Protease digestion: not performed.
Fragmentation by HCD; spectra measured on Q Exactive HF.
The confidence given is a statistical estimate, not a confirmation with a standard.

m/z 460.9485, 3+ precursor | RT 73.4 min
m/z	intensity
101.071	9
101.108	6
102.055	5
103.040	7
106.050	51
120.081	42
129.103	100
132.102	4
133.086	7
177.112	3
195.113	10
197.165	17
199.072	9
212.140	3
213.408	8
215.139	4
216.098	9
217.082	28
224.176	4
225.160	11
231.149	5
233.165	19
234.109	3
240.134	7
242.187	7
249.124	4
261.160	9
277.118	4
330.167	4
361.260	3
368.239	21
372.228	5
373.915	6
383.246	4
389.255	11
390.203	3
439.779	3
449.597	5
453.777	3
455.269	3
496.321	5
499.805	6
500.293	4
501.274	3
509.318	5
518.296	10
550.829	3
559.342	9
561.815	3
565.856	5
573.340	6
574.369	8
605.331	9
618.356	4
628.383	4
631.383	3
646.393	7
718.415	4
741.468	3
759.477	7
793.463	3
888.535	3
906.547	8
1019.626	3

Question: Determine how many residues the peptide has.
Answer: 11 residues in total.

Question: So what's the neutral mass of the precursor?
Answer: 1379.824 Da. Working: subtract the proton mass 1.00728 from the m/z, then multiply by 3.

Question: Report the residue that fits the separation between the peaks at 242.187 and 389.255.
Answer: The gap amounts to 147.068; the matching residue is phenylalanine (F) at residue mass 147.068.

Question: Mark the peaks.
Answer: y1 (106.050); y2 (234.109); b2 (242.187); b3 (389.255); b4 (518.296); b5 (646.393); b6 (759.477); b9++ (574.369); y2-H2O (216.098); y2-NH3 (217.082); y3-NH3 (330.167); y5-NH3 (605.331); y6-NH3 (718.415); y9-NH3++ (561.815); y10-NH3++ (618.356); b2-H2O (224.176); b2-NH3 (225.160); b3-NH3 (372.228); b4-H2O (500.293); b4-NH3 (501.274); b5-H2O (628.383); b6-H2O (741.468); b9-NH3++ (565.856); a1 (101.108); a3 (361.260); precursor-NH3+++ (455.269); internal-LF-CO (233.165); internal-FE-CO (249.124); internal-LF (261.160); internal-FE (277.118); internal-LFE (390.203); imm(Q) (101.071); imm(E) (102.055); imm(F) (120.081)

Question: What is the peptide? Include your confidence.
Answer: KLFEKIKFLQS
Probability correct: 0.95

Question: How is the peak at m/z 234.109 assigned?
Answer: m/z 234.109 is y2: the last 2 residues (QS), charge 1+.

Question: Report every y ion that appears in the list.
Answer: y1 and y2.

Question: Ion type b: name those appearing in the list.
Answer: b2, b3, b4, b5, b6 and b9.

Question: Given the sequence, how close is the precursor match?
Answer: The computed m/z is 460.9465; the error is therefore +4.3 ppm.